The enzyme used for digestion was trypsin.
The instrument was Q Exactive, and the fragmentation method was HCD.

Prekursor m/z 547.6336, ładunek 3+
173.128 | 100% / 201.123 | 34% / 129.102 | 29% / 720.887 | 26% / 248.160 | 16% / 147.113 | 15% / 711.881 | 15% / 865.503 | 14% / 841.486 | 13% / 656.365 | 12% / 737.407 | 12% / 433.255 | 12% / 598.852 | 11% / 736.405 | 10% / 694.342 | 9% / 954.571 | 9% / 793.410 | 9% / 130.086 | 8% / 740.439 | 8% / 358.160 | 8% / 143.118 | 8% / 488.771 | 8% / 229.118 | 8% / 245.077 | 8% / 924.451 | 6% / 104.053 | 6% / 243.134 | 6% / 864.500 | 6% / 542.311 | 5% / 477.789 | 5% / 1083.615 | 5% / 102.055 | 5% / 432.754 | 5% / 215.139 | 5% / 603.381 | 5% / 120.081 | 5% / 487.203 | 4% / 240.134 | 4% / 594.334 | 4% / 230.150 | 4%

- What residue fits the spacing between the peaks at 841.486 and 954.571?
  They sit 113.085 apart, and that matches leucine or isoleucine (L/I) (residue mass 113.084).

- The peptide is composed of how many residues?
  Length: 14 residues.

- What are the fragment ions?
  102.055 (Imm-E); 129.102 (y(1)-H2O); 130.086 (y(1)-NH3); 147.113 (y(1)); 173.128 (a(2)); 201.123 (b(2)); 215.139 (int(LT)); 229.118 (int(DL)); 230.150 (y(2)-H2O); 243.134 (int(LE)); 245.077 (int(ED)); 248.160 (y(2)); 358.160 (int(LED)); 477.789 (y(8)²⁺); 487.203 (int(EDLQ(+0.98))); 542.311 (y(9)²⁺); 598.852 (y(10)²⁺); 603.381 (y(5)); 656.365 (y(11)²⁺); 711.881 (y(12)-H2O²⁺); 720.887 (y(12)²⁺); 740.439 (y(6)); 841.486 (y(7)); 954.571 (y(8)); 1083.615 (y(9))

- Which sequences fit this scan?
  1. SLEDLQ(+0.98)LTHNKITK, confident, 99%

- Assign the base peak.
  m/z 173.128 is assigned as a(2), that is, the first 2 residues (SL), charge 1+, minus CO.

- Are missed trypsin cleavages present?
  n = 1; after K11.

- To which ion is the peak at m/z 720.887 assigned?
  The annotation at m/z 720.887 is y(12)²⁺, which stands for the last 12 residues (EDLQLTHNKITK), charge 2+.

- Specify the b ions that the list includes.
  b2.